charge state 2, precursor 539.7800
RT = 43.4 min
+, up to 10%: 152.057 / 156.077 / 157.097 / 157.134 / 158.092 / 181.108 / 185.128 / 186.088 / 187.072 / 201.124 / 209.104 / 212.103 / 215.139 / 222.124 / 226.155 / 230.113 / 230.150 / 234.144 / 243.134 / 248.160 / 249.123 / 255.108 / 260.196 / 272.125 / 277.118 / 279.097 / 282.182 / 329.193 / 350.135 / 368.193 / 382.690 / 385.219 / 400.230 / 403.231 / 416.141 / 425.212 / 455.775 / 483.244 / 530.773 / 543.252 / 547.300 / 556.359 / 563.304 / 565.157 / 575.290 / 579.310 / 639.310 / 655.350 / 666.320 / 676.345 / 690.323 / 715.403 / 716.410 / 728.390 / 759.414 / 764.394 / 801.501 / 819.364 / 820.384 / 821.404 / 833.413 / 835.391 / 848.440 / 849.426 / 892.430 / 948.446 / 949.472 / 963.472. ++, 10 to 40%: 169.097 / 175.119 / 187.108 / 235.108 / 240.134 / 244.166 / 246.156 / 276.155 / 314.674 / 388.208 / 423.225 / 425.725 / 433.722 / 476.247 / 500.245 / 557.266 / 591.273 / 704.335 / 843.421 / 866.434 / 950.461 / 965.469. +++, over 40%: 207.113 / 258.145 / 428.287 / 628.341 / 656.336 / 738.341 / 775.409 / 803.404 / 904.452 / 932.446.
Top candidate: IDRDGVFEK
Reliability: very high
Could also be: none
Modified residues: none | Chemical formula: C47H75N13O16 | Calculated mass: 1077.5455 Da | Explained intensity: 44% | Species: Ruegeria pomeroyi | Precursor neutral mass: 1077.545 Da | Order taken from the database: none
What each peak is:
- b6, 656.34
- b7, 803.40
- b8, 932.45
- y2-18, 258.15
- a7, 775.41
- a8, 904.45
- a6, 628.34
- y2, 276.16
- y3, 423.23
- b4, 500.25
- b5, 557.27
- y7^2, 425.73
- y8, 965.47
- prec-18^2, 530.77
- b3, 385.22
- y5, 579.31
- a2, 201.12
- y8-17, 948.45
- y8^2, 483.24
- b3-17, 368.19
- y7-17, 833.41
- int DGV, 272.13
- b6-17, 639.31

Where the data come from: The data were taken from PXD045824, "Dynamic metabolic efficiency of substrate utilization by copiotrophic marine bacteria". Organisms in this study: Alteromonas macleodii and Ruegeria pomeroyi DSS-3. Sample details: strain: DSS-3; material: cells; medium: glucose + acetate. Protein cleavage by trypsin. Instrument used: Orbitrap Fusion.